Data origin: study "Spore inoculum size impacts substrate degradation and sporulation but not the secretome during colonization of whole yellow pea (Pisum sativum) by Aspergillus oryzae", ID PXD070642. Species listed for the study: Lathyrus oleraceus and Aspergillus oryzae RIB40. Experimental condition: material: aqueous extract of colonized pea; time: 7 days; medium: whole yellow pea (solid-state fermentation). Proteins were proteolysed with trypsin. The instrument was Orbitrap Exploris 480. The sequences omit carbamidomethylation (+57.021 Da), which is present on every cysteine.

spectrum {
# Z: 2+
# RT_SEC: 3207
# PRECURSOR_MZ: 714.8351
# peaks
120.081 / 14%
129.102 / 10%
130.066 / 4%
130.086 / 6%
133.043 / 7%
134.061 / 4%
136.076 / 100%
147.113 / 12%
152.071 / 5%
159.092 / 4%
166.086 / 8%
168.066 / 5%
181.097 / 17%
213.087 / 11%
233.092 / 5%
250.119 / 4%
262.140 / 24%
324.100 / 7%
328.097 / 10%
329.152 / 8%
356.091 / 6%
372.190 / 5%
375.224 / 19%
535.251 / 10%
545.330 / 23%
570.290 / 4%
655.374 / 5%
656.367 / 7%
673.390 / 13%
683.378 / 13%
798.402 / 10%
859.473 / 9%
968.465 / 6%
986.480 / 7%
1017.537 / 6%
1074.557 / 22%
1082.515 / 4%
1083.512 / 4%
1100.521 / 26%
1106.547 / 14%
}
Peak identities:
| m/z | ion |
|---|---|
| 166.086 | y1 +F |
| 329.152 | y2 +Y |
| 372.190 | b4 |
| 570.290 | b6 +PT |
| 683.378 | b7 +I |
| 798.402 | b8 +D |
| 986.480 | b10 +TS |
| 1100.521 | b11 +N |
| 968.465 | b10-H2O |
| 1082.515 | b11-H2O |
| 1083.512 | b11-NH3 |
| 120.081 | Imm-F |
| 136.076 | Imm-Y |
Potential peptides: {"KGDAPTIDTSNYF": 0.99}
Theoretical neutral mass: 1427.6569 Da
Precursor mass error: -0.9 ppm
Explained intensity: 44%
Bond coverage: 7 of 12
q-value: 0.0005
From protein: Crh-like protein (AO090005001090, Q2UQV1)